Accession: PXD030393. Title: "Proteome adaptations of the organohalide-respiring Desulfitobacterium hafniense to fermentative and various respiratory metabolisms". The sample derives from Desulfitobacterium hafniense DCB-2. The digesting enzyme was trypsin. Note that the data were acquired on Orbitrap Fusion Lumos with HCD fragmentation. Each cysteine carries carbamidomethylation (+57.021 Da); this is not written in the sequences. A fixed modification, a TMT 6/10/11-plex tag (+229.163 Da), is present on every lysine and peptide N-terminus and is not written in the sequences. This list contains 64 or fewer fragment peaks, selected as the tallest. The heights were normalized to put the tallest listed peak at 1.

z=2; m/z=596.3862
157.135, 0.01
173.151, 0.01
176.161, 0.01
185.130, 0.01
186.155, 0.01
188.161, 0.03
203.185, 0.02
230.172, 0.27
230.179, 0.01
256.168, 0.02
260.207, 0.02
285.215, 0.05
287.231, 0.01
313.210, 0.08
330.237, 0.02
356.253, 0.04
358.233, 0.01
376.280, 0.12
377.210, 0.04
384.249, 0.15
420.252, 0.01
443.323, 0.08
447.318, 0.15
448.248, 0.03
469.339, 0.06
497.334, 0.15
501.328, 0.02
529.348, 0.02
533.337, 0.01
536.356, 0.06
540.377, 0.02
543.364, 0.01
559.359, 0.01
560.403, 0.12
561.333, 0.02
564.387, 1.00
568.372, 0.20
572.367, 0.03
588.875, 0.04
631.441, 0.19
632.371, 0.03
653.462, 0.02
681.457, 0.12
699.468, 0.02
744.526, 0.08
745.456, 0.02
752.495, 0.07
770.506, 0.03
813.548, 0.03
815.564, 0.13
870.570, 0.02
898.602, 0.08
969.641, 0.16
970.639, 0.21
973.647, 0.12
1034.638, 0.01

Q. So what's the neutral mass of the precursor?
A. Using (m/z − 1.00728) × 2, the mass is 1190.758 Da.

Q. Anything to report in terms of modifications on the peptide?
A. Yes, report oxidation on M1.

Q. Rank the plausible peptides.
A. M(+15.99)AIALAK, confident, 99%

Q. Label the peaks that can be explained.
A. 230.172 [tag ion], 256.168 [int AIA], 376.280 [y1+], 377.210 [b1+], 384.249 [b2-CH4SO+], 420.252 [a2+], 447.318 [y2+], 448.248 [b2+], 497.334 [b3-CH4SO+], 533.337 [a3+], 560.403 [y3+], 561.333 [b3+], 564.387 [parent-CH4SO++], 568.372 [b4-CH4SO+], 631.441 [y4+], 632.371 [b4+], 681.457 [b5-CH4SO+], 744.526 [y5+], 745.456 [b5+], 752.495 [b6-CH4SO+], 815.564 [y6+]

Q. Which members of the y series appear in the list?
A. y1, y2, y3, y4, y5 and y6.